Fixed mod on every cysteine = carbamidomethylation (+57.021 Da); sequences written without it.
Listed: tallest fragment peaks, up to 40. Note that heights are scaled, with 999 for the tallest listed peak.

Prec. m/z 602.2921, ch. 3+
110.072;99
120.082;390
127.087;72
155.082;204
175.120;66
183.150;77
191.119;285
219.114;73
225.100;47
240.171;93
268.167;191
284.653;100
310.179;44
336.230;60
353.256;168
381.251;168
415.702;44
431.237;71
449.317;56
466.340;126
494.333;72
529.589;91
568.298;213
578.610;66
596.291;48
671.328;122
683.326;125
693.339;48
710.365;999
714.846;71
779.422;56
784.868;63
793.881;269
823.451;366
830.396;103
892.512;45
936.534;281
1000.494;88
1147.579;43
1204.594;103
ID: AFGTSHGFGLFDHQQR - 0.99
PTMs: none | Formula: C81H113N25O23 | Calculated mass: 1803.8441 Da | Backbone bonds with an ion: 12 of 15 | Protein's organism: Homo sapiens | Neutral mass: 1803.854 Da
Fragment assignments: imm H at 110.072, imm F at 120.082, y1 at 175.120, a2 at 191.119, b2 at 219.114, internal-SH at 225.100, y4++ at 284.653, y6++ at 415.702, y3 at 431.237, y14+++ at 529.589, y4 at 568.298, y15+++ at 578.610, p-H2O+++ at 596.291, y11++ at 671.328, y5 at 683.326, y12++ at 714.846, y14-H2O++ at 784.868, y14++ at 793.881, y6 at 830.396, y8 at 1000.494, y9 at 1147.579, y10 at 1204.594

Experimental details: Species of origin: Homo sapiens. Acquired with HCD fragmentation.